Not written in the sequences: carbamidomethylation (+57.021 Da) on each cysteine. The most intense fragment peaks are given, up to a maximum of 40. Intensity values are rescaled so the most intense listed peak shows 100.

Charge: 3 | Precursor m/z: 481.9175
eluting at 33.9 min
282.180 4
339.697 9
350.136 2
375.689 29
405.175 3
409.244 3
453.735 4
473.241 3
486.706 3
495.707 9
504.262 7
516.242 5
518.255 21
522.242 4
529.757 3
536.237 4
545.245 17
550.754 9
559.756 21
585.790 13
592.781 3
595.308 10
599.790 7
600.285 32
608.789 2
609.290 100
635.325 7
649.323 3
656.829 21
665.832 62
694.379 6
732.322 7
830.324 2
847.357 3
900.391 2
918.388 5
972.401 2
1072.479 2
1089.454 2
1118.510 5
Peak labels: {"609.290": "y11++", "665.832": "y12++", "600.285": "y11-H2O++", "559.756": "y10++", "656.829": "y12-H2O++", "595.308": "y5", "550.754": "y10-H2O++", "694.379": "y6", "516.242": "y9++", "918.388": "y8", "1118.510": "y10", "847.357": "y7", "409.244": "y3", "900.391": "y8-H2O", "830.324": "y7-NH3", "350.136": "internal GEY"}
Interpretation: LLVSIADVGEYVK and a calcium ion in place of two protons (+37.947 Da), position not fixed by the fragments [strong]
Protein's organism: Myxococcus xanthus
Neutral mass: 1442.731 Da

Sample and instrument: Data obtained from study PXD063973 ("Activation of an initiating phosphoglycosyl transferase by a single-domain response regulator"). Species of origin: Myxococcus xanthus DK 1622. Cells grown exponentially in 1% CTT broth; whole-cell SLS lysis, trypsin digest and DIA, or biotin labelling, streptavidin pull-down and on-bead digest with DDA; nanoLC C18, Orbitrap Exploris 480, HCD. Digestion was done with trypsin. Fragmentation: HCD; instrument: Orbitrap Exploris 480.